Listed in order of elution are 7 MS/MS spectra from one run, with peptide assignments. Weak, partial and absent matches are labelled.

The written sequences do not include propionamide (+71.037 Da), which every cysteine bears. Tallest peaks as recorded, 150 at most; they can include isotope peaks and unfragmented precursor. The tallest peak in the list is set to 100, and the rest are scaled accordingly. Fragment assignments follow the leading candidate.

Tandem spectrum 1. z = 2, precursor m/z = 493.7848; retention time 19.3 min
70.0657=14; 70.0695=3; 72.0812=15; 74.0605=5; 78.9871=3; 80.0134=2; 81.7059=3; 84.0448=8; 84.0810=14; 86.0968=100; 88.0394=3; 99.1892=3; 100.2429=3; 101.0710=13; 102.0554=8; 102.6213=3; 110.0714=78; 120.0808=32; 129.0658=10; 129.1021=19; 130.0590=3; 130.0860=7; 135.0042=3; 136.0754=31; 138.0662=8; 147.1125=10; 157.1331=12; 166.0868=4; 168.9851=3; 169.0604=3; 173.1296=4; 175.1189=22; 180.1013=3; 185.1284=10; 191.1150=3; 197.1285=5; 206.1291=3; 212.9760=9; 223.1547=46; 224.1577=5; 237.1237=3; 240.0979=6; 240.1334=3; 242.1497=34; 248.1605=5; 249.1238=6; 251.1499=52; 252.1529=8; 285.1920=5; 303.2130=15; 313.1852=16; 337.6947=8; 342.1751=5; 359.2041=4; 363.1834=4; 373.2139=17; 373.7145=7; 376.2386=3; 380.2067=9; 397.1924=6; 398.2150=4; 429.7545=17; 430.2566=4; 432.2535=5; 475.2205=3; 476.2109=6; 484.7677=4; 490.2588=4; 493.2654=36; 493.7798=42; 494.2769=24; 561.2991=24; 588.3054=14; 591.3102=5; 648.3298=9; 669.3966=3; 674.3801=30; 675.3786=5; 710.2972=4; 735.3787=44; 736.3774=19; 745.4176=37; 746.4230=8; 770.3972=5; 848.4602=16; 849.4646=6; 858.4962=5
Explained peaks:
  84.0448 imm. E-H2O
  84.0810 imm. K-NH3
  86.0968 imm. L/I
  101.0710 a2
  102.0554 imm. E
  129.0658 b2
  175.1189 y1
  242.1497 b3
  285.1920 a4
  303.2130 y2
  313.1852 b4
  337.6947 y5++
  373.2139 y6++
  373.7145 y6++ M+1
  398.2150 b8-NH3++
  429.7545 y7++
  430.2566 y7++ M+1
  432.2535 y3
  493.7798 precursor++
  494.2769 precursor++ M+1
  561.2991 y4
  674.3801 y5
  675.3786 y5 M+1
  745.4176 y6
  746.4230 y6 M+1
  858.4962 y7
Peptide call: GALALEEKR
Estimated probability: 99%
Other contenders: -
Mods: none; Calculated monoisotopic mass: 985.5556 Da; Mass error: -0.6 ppm; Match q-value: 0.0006; Neutral mass: 985.555 Da

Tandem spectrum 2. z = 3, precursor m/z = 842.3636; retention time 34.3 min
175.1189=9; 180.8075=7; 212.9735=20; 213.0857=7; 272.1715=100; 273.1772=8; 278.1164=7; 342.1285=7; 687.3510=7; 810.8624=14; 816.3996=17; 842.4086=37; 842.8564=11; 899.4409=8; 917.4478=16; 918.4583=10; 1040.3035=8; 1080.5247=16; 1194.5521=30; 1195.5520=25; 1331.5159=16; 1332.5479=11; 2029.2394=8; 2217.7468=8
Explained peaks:
  175.1189 y1
  213.0857 internal PD
  272.1715 y2
  273.1772 y2 M+1
  342.1285 internal PDE
  687.3510 b6
  816.3996 b7
  899.4409 b8-H2O
  917.4478 b8
  918.4583 b8 M+1
  1080.5247 b9
  1194.5521 b10
  1195.5520 b10 M+1
  1331.5159 y11
Peptide call: RVSVCAETYNPDEEEEDTDPR
Estimated probability: 90%
Other contenders: -
Mods: only the fixed ones; Calculated monoisotopic mass: 2524.0660 Da; Mass error: +1.2 ppm; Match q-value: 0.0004; Protein: cAMP-dependent protein kinase type II-alpha regulatory subunit (PRKAR2A, P00515); Neutral mass: 2524.069 Da

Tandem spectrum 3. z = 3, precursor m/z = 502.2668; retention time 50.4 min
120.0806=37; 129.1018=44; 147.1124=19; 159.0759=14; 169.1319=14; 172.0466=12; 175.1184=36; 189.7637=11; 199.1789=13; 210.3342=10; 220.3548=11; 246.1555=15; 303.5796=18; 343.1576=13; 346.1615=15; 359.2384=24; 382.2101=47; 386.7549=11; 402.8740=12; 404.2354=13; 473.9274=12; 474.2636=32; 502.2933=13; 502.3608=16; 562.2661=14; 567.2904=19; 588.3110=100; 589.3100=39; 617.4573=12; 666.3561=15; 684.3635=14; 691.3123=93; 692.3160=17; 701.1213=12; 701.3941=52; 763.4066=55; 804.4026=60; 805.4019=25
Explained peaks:
  175.1184 y1
  246.1555 y2
  343.1576 internal IND
  346.1615 b5++
  359.2384 y3
  474.2636 y4
  562.2661 b4
  588.3110 y5
  589.3100 y5 M+1
  684.3635 y6-NH3
  691.3123 b5
  692.3160 b5 M+1
  701.3941 y6
  804.4026 b6
  805.4019 b6 M+1
Peptide call: NRYQELINDIAR
Estimated probability: 99%
Other contenders: -
Mods: none; Calculated monoisotopic mass: 1503.7794 Da; Mass error: -0.5 ppm; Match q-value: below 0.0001; Protein: Ras GTPase-activating-like protein IQGAP1 (IQGAP1, A0A3Q1MIB0); Neutral mass: 1503.779 Da

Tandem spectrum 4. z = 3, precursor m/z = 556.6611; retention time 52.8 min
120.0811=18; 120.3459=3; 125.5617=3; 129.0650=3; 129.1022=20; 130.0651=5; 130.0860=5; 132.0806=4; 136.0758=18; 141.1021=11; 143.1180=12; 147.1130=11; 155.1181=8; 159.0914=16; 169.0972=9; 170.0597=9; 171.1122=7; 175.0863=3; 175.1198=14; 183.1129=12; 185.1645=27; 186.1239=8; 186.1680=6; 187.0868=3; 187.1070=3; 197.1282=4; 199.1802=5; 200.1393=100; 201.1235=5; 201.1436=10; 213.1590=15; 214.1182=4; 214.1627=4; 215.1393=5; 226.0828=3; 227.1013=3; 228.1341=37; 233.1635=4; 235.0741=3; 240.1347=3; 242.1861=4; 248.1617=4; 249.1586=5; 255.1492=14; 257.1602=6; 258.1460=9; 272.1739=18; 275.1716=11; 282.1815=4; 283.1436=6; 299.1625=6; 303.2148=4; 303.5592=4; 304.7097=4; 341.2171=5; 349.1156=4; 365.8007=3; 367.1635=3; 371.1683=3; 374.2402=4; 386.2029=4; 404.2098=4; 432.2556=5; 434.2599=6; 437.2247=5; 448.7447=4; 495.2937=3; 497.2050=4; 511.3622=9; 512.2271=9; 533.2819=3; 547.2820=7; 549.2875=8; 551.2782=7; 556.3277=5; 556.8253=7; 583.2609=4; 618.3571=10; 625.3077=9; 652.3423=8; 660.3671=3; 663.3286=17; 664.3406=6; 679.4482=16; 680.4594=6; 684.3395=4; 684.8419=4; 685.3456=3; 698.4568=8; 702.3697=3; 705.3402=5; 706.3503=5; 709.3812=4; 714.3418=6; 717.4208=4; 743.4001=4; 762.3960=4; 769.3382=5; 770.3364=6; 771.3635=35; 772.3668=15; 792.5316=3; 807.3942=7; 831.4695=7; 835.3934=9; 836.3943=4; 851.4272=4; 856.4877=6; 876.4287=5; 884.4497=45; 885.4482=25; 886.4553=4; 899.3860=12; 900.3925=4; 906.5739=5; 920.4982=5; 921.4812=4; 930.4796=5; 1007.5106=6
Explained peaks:
  129.1022 y1-H2O
  130.0860 y1-NH3
  143.1180 a2
  147.1130 y1
  171.1122 b2
  248.1617 y2
  304.7097 b6++
  434.2599 y4
  511.3622 b5
  549.2875 y5
  663.3286 y6
  679.4482 b7
  762.3960 y7
  792.5316 b8
  906.5739 b9
Peptide call: GILKVPAINVNDSVTK
Estimated probability: 90%
Other contenders: -
Mods: none; Calculated monoisotopic mass: 1666.9618 Da; Mass error: -0.2 ppm; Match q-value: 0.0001; Protein: Adenosylhomocysteinase (AHCY, Q3MHL4); Neutral mass: 1666.961 Da
Apparently also in the isolation window: NIIGYFEQK/2 at m/z 556.29, with b2 228.1341, y2 275.1716, b3 341.2171, y3 404.2098, y4 551.2782, y5 714.3418, y6 771.3635, y7 884.4497

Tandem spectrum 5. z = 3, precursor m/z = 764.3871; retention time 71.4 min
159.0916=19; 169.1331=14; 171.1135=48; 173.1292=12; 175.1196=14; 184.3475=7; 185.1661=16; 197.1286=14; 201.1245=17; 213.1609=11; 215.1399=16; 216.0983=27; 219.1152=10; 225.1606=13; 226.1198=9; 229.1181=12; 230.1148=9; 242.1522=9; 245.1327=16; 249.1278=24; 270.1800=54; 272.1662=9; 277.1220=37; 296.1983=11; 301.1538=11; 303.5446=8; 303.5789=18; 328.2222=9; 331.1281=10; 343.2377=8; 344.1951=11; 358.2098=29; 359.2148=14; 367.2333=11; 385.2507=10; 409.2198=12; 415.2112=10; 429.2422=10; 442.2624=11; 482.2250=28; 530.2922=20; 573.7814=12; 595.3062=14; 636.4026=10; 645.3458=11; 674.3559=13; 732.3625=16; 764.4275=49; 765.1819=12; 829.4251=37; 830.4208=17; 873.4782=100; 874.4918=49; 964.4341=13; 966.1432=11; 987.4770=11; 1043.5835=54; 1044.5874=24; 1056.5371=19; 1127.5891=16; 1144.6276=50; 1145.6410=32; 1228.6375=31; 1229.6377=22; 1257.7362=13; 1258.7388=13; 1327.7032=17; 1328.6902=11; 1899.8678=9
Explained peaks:
  197.1286 b2-CH4SO
  415.2112 y7++
  482.2250 y4
  595.3062 y5
  732.3625 y6
  829.4251 y7
  830.4208 y7 M+1
  964.4341 b8
  1056.5371 y9
  1127.5891 y10
  1228.6375 y11
  1229.6377 y11 M+1
  1327.7032 y12
Peptide call: LM(+15.99)NESLM(+15.99)LVTALNPHIGYDK
Estimated probability: 90%
Other contenders: -
Mods: oxidation on M2 and oxidation on M7; Calculated monoisotopic mass: 2290.1337 Da; Mass error: +2.5 ppm; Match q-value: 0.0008; Protein: Fumarate hydratase, mitochondrial (FH, Q148D3); Neutral mass: 2290.139 Da
Apparently also in the isolation window: VAVLTGLPFVTAPNK/2 at m/z 763.95, with b2 171.1135, b3 270.1800, y3 358.2098, y4 429.2422, y5 530.2922, y8 873.4782, y10 1043.5835, y11 1144.6276

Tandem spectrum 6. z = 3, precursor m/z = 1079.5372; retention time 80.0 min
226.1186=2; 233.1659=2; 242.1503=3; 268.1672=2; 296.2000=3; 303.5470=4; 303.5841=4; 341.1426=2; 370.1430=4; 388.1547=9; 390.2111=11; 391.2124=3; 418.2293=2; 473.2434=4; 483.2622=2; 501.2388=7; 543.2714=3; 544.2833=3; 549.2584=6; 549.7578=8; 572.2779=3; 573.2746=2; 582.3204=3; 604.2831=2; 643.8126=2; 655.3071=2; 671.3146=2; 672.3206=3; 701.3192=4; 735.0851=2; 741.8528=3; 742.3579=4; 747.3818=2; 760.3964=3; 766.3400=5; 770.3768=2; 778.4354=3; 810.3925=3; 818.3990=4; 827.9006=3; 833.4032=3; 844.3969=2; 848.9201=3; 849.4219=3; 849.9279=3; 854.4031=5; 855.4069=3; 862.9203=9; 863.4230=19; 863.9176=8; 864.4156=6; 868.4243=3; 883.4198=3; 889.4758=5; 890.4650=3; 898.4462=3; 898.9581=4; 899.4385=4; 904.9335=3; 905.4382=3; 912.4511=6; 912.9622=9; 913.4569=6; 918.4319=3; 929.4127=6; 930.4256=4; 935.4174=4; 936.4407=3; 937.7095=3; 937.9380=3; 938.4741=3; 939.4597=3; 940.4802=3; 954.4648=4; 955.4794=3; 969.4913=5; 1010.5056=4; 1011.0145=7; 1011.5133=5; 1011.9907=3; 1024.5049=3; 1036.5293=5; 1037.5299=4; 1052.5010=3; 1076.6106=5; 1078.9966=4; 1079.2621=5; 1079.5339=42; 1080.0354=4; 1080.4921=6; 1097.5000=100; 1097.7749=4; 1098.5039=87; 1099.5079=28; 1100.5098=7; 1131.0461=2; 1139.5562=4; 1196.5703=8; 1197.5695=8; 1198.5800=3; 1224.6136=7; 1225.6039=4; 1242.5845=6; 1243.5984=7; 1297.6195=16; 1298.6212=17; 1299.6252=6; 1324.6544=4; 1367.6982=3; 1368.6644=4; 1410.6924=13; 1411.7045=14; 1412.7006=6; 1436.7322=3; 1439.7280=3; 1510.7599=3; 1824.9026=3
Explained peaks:
  268.1672 internal VPA
  390.2111 y3
  391.2124 y3 M+1
  549.2584 y9++
  549.7578 y9++ M+1
  766.3400 y6
  898.4462 y16++
  904.9335 b17-H2O++
  905.4382 b17-H2O++ M+1
  929.4127 y7
  939.4597 y17-NH3++
  1079.5339 precursor+++
  1097.5000 y9
  1098.5039 y9 M+1
  1099.5079 y9 M+2
  1100.5098 y9 M+3
  1196.5703 y10
  1197.5695 y10 M+1
  1198.5800 y10 M+2
  1297.6195 y11
  1298.6212 y11 M+1
  1299.6252 y11 M+2
  1410.6924 y12
  1411.7045 y12 M+1
  1412.7006 y12 M+2
Peptide call: MKETAEAFLGYTVTNAVITVPAYFNDSQR
Estimated probability: 90%
Other contenders: -
Mods: none; Calculated monoisotopic mass: 3235.5860 Da; Mass error: +1.2 ppm; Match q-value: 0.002; Protein: Heat shock 70 kDa protein 1-like (HSPA1L, P0CB32); Neutral mass: 3235.590 Da

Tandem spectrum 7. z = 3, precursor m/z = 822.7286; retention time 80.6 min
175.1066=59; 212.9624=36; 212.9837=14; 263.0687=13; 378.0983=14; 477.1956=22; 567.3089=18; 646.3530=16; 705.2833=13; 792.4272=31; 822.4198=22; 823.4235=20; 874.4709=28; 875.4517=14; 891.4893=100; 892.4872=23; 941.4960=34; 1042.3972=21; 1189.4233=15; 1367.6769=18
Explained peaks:
  175.1066 y2
  263.0687 internal DM(+15.99)
  378.0983 internal DDM(+15.99)
  477.1956 internal PSYE
  646.3530 b7-NH3
  792.4272 b8
  874.4709 b9-NH3
  891.4893 b9
  892.4872 b9 M+1
  1367.6769 b13
Peptide call: GPAPLNLEVPSYEFTSDDM(+15.99)VIVG
Estimated probability: 60%
Other contenders: -
Neutral mass: 2465.164 Da

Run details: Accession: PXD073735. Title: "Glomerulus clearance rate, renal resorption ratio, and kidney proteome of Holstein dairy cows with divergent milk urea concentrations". The sample was prepared from Bos taurus. Experimental condition: strain: German Holstein; material: kidney cortex and medulla; medium: total mixed ration, 15% crude protein. Peptides were generated by digestion with trypsin. Which instrument? Q Exactive HF.